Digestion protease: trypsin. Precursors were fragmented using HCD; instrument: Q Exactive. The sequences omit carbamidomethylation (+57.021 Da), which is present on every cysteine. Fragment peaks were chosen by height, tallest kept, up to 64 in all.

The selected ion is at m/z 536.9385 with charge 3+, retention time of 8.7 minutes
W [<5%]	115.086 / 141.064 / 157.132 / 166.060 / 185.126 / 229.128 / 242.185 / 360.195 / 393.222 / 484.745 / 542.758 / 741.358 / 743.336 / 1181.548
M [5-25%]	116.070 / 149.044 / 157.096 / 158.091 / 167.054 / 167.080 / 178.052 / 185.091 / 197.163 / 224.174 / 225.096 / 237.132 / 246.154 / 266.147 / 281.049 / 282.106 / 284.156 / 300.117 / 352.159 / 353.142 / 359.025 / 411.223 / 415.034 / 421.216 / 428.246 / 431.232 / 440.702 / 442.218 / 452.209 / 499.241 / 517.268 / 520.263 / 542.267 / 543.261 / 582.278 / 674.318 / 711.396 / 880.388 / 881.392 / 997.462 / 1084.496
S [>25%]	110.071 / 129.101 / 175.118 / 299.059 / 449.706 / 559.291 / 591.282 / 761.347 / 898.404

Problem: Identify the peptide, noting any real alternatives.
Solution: KLADPSVHSDQANAR
Certainty: 99%

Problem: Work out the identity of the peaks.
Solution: H immonium 110.071, y7+ 761.347, y8+ 898.404, y5+ 559.291, y11++ 591.282, y8++ 449.706, y1+ 175.118, y6+ 674.318, int. PS 185.091, int. PS-H2O 167.080, y8-H2O++ 440.702, y11-H2O++ 582.278, y4+ 431.232, b4+ 428.246, int. PS-CO 157.096, int. PSV-H2O 266.147, y10+ 1084.496, y1-NH3+ 158.091, int. DPS-H2O 282.106, b7+ 711.396, b2-H2O+ 224.174, y9++ 499.241, y2+ 246.154, y5-NH3+ 542.267, int. PSVH 421.216, y8-H2O+ M+1 881.392, y8-H2O+ 880.388, int. HS 225.096, int. VH 237.132, int. DPS 300.117, b4-NH3+ 411.223, int. PSV 284.156, y7-H2O+ 743.336, int. LA-CO 157.132, y10++ 542.758, y11+ 1181.548, int. LA 185.126, y3+ 360.195, b2+ 242.185, y2-NH3+ 229.128

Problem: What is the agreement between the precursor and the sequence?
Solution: The error is -4.9 ppm relative to the theoretical m/z of 536.9411.

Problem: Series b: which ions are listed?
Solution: b2, b4 and b7.